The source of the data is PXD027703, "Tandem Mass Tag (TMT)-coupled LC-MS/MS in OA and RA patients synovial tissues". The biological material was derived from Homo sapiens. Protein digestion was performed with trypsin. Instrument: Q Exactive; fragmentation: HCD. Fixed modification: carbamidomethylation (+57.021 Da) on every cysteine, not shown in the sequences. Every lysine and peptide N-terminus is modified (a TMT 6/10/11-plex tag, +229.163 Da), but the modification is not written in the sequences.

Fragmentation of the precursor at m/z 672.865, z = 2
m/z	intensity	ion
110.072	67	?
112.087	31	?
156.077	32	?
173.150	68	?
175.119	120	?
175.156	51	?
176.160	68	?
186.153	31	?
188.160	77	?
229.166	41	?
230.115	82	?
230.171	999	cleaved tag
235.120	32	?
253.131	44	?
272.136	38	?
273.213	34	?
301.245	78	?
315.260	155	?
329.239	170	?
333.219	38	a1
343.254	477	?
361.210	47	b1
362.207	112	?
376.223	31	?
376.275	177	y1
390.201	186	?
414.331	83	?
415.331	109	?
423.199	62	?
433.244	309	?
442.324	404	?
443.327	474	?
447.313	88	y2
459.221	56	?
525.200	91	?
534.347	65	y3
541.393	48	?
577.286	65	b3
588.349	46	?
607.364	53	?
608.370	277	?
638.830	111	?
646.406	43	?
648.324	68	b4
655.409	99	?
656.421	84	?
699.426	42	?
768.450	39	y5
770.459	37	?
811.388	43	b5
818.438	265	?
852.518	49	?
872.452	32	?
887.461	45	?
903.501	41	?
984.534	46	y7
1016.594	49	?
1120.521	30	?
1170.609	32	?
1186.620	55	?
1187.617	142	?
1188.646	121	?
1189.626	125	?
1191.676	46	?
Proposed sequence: MSEAYSAK
Conf.: 90%
Mods: only the fixed ones
Intensity explained: 23%
Backbone bonds with an ion: 6 of 7
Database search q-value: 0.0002
From protein: Dihydropyrimidine dehydrogenase [NADP(+)] (DPYD, Q12882)
Protein positions: 182-189
Taxon: Homo sapiens
Stretches of unproven order: S2-E3